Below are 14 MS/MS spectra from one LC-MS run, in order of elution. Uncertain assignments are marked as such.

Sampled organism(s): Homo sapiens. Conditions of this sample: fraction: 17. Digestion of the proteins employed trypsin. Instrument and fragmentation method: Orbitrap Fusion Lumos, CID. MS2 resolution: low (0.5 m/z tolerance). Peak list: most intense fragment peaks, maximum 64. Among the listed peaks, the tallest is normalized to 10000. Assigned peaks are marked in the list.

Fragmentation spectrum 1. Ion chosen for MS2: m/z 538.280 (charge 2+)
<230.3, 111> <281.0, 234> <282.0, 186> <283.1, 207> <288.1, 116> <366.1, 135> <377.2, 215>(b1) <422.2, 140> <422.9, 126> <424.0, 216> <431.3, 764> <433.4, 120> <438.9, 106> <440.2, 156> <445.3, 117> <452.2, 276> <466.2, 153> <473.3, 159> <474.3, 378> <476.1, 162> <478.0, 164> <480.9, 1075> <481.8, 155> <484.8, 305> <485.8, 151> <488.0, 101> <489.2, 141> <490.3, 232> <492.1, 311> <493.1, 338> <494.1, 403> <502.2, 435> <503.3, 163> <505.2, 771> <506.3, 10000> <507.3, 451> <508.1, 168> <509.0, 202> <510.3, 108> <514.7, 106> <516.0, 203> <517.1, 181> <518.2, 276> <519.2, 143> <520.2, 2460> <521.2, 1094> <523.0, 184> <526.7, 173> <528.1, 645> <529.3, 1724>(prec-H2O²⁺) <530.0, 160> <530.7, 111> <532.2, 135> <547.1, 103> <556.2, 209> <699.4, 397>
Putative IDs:
  (tmt)-M(ox)PQNQGR (80%)
Neutral mass: 1074.545 Da

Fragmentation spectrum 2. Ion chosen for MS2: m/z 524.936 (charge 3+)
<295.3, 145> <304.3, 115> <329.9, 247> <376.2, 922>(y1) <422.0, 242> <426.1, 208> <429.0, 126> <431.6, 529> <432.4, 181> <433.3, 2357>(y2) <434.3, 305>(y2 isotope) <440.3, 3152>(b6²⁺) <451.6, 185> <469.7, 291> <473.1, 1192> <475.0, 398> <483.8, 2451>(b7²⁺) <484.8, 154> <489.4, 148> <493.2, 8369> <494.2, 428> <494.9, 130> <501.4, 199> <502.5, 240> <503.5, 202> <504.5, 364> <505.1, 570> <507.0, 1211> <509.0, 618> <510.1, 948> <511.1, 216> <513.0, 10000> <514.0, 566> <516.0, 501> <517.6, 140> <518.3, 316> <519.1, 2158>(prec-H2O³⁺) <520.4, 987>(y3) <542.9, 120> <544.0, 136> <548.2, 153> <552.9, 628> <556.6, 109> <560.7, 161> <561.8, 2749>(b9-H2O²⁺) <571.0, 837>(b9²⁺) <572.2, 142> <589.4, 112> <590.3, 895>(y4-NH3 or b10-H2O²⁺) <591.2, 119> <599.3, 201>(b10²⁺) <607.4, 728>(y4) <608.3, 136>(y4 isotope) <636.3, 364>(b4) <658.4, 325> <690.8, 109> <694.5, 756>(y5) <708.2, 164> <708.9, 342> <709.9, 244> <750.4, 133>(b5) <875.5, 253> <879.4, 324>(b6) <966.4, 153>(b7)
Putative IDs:
  (tmt)-STAM(ox)NESSSGK(tmt) (99%)
Modifications: a TMT 6/10/11-plex tag on the N-terminus, oxidation on M4 and a TMT 6/10/11-plex tag on K11 | Monoisotopic mass: 1571.7867 Da | Bond coverage: 7 of 10 | Source protein: Replication termination factor 2 (RTF2, Q9BY42) | Protein positions: 246-256 | Neutral mass: 1571.786 Da

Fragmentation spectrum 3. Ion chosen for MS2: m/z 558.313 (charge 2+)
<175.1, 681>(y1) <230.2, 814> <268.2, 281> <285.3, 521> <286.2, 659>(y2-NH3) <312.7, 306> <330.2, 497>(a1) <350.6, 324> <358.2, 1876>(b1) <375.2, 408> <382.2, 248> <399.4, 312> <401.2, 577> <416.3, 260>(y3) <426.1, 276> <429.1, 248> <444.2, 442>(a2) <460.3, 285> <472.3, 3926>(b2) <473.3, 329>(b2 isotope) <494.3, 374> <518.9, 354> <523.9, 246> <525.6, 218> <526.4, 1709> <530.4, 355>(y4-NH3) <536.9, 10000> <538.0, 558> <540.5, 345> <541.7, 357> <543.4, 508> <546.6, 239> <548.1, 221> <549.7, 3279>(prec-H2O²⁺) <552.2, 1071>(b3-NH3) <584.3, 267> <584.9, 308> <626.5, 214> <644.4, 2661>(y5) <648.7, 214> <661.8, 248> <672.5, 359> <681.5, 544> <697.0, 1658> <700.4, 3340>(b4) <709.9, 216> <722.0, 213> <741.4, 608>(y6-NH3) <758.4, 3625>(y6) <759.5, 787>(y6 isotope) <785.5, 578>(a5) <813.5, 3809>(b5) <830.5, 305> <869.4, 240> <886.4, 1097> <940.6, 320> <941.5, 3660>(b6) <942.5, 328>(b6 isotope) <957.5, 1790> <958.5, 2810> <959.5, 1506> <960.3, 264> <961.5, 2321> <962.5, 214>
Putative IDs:
  (tmt)-QNPMIQR (90%)
Modifications: a TMT 6/10/11-plex tag on the N-terminus | Monoisotopic mass: 1114.6120 Da | Bond coverage: 5 of 6 | Source protein: DNA-directed RNA polymerase III subunit RPC6 (POLR3F, Q9H1D9) | Protein positions: 200-206 | Neutral mass: 1114.611 Da

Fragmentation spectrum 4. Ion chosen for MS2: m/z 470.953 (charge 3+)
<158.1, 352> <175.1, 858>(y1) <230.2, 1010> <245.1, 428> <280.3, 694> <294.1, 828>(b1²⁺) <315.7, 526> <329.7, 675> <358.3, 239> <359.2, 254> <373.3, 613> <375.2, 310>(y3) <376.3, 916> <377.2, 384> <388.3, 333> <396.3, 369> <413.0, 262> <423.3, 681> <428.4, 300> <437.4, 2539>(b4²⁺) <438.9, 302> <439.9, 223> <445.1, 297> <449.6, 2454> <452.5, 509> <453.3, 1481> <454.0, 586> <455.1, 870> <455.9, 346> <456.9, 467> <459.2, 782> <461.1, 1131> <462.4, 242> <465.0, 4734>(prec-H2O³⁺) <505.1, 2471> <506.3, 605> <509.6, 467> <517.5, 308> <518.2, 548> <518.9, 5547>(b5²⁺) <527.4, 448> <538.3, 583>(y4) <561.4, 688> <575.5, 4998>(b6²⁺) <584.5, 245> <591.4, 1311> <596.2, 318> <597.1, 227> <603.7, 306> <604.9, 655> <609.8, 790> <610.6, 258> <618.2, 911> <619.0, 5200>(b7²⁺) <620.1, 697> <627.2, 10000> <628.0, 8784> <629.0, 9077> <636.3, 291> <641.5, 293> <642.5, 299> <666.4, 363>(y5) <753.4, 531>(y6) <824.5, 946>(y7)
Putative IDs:
  (tmt)-K(tmt)ASQYLSR (99%)
Modifications: a TMT 6/10/11-plex tag on the N-terminus and a TMT 6/10/11-plex tag on K1 | Monoisotopic mass: 1409.8396 Da | Bond coverage: 7 of 7 | Source protein: Ankyrin repeat domain-containing protein SOWAHC (SOWAHC, Q53LP3) | Protein positions: 377-384 | Neutral mass: 1409.837 Da

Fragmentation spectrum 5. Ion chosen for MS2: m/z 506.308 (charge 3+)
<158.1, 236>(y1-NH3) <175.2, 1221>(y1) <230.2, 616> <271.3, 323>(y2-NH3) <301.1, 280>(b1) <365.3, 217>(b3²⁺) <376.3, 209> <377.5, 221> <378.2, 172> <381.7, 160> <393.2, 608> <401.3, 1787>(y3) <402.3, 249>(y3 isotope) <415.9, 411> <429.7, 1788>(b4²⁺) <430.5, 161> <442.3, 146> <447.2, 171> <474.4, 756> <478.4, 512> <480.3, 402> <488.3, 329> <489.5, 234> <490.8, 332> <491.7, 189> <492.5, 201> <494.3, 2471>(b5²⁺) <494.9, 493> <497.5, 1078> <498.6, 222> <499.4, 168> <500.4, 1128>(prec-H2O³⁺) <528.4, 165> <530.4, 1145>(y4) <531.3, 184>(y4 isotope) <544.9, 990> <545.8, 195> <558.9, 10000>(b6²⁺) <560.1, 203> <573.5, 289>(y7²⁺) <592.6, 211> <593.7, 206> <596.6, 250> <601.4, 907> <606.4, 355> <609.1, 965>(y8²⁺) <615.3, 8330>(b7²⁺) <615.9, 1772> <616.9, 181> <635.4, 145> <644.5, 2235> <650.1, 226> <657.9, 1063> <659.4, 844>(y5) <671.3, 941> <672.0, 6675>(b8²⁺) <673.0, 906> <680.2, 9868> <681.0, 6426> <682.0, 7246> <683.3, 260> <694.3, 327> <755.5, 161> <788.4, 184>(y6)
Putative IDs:
  (tmt)-AAK(tmt)EEELLR (99%)
Modifications: a TMT 6/10/11-plex tag on the N-terminus and a TMT 6/10/11-plex tag on K3 | Monoisotopic mass: 1515.9026 Da | Bond coverage: 8 of 8 | Source protein: Differentially expressed in FDCP 6 homolog (DEF6, Q9H4E7) | Protein positions: 341-349 | Neutral mass: 1515.902 Da

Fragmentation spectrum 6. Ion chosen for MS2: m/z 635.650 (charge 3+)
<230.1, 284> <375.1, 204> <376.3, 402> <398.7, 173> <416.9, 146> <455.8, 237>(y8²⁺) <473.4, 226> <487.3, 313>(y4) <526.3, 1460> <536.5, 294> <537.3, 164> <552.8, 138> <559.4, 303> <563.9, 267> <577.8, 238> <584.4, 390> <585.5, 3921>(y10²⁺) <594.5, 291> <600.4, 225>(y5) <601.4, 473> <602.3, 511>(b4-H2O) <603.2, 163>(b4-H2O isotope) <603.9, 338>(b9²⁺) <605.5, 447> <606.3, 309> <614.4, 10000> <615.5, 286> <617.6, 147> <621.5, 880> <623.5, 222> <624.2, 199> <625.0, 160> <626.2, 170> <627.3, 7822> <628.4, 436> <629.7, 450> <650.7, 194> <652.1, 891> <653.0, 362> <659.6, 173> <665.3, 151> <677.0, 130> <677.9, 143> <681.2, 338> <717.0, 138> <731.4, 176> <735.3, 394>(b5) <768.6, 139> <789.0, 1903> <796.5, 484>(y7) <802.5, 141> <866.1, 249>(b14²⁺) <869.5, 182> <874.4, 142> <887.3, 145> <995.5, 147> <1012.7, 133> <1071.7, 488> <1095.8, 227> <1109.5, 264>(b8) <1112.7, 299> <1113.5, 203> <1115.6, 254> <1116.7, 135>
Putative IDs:
  (tmt)-GM(ox)DADPYNPVLPTNR (90%)
Modifications: a TMT 6/10/11-plex tag on the N-terminus and oxidation on M2 | Monoisotopic mass: 1903.9301 Da | Bond coverage: 7 of 14 | Source protein: RNA polymerase II-associated protein 3 (RPAP3, Q9H6T3) | Protein positions: 159-173 | Neutral mass: 1903.928 Da

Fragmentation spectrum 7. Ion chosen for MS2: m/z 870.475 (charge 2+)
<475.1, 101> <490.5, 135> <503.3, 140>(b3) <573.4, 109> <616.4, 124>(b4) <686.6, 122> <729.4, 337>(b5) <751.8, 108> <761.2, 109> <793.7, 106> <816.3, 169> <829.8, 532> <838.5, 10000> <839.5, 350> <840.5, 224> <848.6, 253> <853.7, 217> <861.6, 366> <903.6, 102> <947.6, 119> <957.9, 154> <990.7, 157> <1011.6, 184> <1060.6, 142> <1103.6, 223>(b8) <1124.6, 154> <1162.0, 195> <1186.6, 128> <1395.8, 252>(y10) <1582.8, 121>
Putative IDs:
  (tmt)-DGTILC(cam)TLM(ox)NK(tmt) (90%)
Modifications: a TMT 6/10/11-plex tag on the N-terminus, carbamidomethylation on C6, oxidation on M9 and a TMT 6/10/11-plex tag on K11 | Monoisotopic mass: 1738.9363 Da | Bond coverage: 5 of 10 | Source protein: Calponin-2 (CNN2, Q99439) | Protein positions: 56-66 | Neutral mass: 1738.935 Da

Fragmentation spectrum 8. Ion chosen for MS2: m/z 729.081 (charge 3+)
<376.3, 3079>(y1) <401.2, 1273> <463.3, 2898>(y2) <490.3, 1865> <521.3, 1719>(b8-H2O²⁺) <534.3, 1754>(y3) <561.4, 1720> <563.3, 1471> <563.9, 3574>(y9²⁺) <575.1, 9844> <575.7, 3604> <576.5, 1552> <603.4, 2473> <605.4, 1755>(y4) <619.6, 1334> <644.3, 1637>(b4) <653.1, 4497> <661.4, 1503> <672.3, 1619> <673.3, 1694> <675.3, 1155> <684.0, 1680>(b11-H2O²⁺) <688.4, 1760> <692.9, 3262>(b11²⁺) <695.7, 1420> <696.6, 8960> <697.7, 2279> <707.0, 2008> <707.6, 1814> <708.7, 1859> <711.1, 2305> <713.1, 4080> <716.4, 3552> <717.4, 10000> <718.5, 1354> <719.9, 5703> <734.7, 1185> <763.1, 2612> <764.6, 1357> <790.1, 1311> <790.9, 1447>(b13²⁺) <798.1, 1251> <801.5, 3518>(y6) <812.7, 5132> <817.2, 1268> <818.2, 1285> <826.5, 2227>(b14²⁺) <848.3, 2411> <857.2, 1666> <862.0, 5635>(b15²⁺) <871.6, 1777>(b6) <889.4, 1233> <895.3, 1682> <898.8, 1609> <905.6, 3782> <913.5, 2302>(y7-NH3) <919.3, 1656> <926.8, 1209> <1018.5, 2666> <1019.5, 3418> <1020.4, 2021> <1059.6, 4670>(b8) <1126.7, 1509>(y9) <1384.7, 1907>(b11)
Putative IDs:
  (tmt)-M(ox)GPLNISTPVEPVAASK(tmt) (99%)
Modifications: a TMT 6/10/11-plex tag on the N-terminus, oxidation on M1 and a TMT 6/10/11-plex tag on K17 | Monoisotopic mass: 2184.2230 Da | Bond coverage: 8 of 16 | Source protein: Ubiquitin carboxyl-terminal hydrolase 8 (USP8, P40818) | Protein positions: 372-388 | Neutral mass: 2184.221 Da

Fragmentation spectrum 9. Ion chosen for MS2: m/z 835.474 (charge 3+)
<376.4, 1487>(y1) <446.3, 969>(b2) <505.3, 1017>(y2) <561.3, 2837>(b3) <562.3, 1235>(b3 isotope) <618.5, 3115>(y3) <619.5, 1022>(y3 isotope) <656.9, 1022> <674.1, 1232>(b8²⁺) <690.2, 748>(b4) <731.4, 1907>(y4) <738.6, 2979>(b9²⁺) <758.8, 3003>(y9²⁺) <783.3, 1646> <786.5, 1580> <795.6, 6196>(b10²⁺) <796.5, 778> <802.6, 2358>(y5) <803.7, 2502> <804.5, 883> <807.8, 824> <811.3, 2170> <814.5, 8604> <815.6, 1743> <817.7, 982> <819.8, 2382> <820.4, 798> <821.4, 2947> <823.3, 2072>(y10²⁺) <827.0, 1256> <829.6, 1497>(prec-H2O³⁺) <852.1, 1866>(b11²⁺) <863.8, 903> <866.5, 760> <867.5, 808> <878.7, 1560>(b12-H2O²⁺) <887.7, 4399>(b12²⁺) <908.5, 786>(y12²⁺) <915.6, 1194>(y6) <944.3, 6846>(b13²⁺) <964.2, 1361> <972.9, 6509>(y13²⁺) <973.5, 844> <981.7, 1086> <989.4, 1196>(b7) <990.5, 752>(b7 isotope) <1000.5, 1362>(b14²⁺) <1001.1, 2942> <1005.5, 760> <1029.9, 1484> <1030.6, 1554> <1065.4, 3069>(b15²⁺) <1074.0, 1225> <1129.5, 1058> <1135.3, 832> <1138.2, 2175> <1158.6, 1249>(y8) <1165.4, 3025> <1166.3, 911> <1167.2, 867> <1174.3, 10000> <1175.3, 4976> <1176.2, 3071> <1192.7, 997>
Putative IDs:
  (tmt)-SEDEGIEK(tmt)ENLAILEK(tmt) (99%)
Modifications: a TMT 6/10/11-plex tag on the N-terminus, a TMT 6/10/11-plex tag on K8 and a TMT 6/10/11-plex tag on K16 | Monoisotopic mass: 2503.3990 Da | Bond coverage: 13 of 15 | Source protein: Ubiquitin-conjugating enzyme E2 Q2 (UBE2Q2, Q8WVN8) | Protein positions: 170-185 | Neutral mass: 2503.400 Da

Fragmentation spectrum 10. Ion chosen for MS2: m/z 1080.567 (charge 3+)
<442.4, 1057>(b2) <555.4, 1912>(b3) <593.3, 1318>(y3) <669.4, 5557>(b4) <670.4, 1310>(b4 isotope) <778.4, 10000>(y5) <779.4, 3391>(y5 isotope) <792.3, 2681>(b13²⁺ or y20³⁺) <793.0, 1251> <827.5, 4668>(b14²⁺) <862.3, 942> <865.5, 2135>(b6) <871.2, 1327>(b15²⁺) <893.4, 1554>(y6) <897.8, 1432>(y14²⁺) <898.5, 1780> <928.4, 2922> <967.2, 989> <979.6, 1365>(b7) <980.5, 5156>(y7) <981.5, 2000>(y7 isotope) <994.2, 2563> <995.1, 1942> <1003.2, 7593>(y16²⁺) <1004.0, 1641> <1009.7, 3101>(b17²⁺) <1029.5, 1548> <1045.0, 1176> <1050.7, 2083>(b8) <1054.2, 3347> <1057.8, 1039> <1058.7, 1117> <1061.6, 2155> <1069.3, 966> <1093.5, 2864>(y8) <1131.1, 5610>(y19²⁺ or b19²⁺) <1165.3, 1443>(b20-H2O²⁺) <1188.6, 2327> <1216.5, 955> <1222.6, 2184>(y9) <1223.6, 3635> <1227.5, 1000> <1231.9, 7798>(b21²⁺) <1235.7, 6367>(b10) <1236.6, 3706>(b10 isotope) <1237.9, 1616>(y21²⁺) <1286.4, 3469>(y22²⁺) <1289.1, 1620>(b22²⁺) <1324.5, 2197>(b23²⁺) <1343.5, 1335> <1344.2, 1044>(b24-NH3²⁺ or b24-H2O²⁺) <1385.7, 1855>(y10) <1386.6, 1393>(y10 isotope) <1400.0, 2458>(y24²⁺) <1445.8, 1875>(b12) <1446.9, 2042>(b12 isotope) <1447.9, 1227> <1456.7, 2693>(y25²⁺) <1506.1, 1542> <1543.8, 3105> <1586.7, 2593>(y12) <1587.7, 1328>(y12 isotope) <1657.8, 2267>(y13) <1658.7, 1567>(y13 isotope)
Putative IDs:
  (tmt)-VILNPVNAGQPLHASNYELSDNAGC(cam)K(tmt) (99%)
Modifications: a TMT 6/10/11-plex tag on the N-terminus, carbamidomethylation on C25 and a TMT 6/10/11-plex tag on K26 | Monoisotopic mass: 3238.6810 Da | Bond coverage: 21 of 25 | Source protein: Inositol 1,4,5-trisphosphate-gated calcium channel ITPR3 (ITPR3, Q14573) | Protein positions: 183-208 | Neutral mass: 3238.679 Da

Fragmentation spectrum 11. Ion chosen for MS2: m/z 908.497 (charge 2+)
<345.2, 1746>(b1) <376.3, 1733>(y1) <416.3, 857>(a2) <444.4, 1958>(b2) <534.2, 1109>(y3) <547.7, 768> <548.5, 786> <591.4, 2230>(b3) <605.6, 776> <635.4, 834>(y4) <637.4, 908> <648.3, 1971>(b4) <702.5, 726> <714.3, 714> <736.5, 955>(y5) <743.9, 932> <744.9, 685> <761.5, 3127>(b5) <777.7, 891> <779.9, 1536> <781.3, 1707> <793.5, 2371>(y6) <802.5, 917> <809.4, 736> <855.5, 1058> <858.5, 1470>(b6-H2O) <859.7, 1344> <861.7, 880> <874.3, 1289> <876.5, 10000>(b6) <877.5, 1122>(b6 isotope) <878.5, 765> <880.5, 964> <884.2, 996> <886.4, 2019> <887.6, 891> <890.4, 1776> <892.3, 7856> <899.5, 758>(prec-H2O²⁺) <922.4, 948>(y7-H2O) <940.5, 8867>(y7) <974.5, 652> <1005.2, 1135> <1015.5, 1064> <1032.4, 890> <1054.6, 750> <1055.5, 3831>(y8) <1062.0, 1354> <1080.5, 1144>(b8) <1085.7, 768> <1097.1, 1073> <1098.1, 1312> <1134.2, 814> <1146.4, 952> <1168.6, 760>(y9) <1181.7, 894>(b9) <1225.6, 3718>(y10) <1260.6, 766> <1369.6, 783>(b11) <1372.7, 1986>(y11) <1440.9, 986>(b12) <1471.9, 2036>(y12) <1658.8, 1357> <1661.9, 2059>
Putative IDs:
  (tmt)-DVFGLDFGTTSAK(tmt) (99%)
Modifications: a TMT 6/10/11-plex tag on the N-terminus and a TMT 6/10/11-plex tag on K13 | Monoisotopic mass: 1814.9820 Da | Bond coverage: 12 of 12 | Source protein: Leucine-zipper-like transcriptional regulator 1 (LZTR1, Q8N653) | Protein positions: 363-375 | Neutral mass: 1814.979 Da

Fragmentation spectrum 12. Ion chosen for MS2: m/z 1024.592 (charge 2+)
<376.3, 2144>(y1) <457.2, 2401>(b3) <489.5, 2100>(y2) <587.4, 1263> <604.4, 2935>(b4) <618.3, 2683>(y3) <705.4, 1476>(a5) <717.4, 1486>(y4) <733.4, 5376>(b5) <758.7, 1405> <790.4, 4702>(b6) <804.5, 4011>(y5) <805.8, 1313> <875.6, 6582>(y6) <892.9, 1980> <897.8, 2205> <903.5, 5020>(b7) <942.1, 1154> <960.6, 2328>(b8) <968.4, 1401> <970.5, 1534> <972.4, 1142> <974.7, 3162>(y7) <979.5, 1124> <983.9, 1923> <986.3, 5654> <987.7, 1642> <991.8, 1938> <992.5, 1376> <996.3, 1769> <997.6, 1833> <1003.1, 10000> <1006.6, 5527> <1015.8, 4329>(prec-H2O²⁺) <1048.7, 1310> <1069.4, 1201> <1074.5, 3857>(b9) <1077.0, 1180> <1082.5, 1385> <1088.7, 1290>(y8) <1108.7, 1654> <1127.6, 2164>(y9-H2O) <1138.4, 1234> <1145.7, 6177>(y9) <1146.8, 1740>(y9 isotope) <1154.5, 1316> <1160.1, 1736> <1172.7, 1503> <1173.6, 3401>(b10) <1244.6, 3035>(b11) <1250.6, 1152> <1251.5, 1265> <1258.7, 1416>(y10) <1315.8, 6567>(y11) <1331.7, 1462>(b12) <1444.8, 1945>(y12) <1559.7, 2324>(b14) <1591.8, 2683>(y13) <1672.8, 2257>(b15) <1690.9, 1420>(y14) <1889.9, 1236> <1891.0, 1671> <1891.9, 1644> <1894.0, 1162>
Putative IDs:
  (tmt)-GAVFEGLGNVASVELK(tmt) (99%)
Modifications: a TMT 6/10/11-plex tag on the N-terminus and a TMT 6/10/11-plex tag on K16 | Monoisotopic mass: 2047.1719 Da | Bond coverage: 14 of 15 | Source protein: Protein Njmu-R1 (C17orf75, Q9HAS0) | Protein positions: 101-116 | Neutral mass: 2047.169 Da

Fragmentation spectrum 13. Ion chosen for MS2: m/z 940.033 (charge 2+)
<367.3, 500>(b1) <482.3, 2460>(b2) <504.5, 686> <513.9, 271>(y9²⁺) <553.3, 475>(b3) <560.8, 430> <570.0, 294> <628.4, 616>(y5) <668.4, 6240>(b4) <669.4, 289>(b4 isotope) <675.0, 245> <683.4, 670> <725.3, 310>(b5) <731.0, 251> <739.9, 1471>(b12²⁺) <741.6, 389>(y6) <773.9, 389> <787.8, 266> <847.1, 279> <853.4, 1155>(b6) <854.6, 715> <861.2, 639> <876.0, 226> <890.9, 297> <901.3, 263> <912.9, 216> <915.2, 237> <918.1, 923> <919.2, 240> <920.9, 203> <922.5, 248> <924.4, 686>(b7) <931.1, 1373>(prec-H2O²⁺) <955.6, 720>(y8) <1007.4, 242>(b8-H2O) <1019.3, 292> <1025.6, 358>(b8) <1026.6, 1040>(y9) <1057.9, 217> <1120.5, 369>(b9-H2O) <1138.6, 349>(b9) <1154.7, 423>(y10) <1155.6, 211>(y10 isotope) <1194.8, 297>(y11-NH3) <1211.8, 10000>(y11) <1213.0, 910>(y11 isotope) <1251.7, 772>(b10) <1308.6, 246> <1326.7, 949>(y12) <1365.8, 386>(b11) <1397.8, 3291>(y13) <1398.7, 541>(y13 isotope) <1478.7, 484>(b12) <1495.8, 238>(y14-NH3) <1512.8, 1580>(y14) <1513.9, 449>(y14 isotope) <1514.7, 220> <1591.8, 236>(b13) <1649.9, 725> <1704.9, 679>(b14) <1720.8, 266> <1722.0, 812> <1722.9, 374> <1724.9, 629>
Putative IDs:
  (tmt)-HDADGQATLLNLLLR (99%)
Modifications: a TMT 6/10/11-plex tag on the N-terminus | Monoisotopic mass: 1878.0526 Da | Bond coverage: 14 of 14 | Source protein: 26S proteasome non-ATPase regulatory subunit 3 (PSMD3, O43242) | Protein positions: 242-256 | Neutral mass: 1878.051 Da

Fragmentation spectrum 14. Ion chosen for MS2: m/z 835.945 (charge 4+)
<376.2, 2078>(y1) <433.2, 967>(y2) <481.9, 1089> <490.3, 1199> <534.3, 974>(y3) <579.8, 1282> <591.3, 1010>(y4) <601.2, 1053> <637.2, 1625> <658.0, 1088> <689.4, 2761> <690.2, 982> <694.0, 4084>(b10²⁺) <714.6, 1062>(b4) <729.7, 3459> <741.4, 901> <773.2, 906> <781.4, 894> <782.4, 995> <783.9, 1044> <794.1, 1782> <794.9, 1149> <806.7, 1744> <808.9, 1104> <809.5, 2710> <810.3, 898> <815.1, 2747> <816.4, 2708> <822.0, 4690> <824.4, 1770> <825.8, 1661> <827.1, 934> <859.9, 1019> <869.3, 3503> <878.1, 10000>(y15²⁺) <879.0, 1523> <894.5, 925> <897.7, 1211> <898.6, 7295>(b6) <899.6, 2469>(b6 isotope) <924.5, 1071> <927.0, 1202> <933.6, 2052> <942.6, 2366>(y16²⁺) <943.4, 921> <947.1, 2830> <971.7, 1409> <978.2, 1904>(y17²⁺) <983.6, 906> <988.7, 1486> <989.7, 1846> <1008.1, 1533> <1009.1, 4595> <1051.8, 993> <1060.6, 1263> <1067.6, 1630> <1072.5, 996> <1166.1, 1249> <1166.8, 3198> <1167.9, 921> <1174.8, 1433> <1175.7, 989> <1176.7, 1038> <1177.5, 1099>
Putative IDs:
  (tmt)-IQENALPMM(ox)LAEPPQNLIAQSQSGTGK(tmt) (50%)
  (tmt)-IQENALPM(ox)MLAEPPQNLIAQSQSGTGK(tmt) (40%)
The peaks do not settle the modification site.
Source protein: ATP-dependent RNA helicase DDX19A (DDX19A, Q9NUU7) | Protein positions: 117-143 | Neutral mass: 3339.751 Da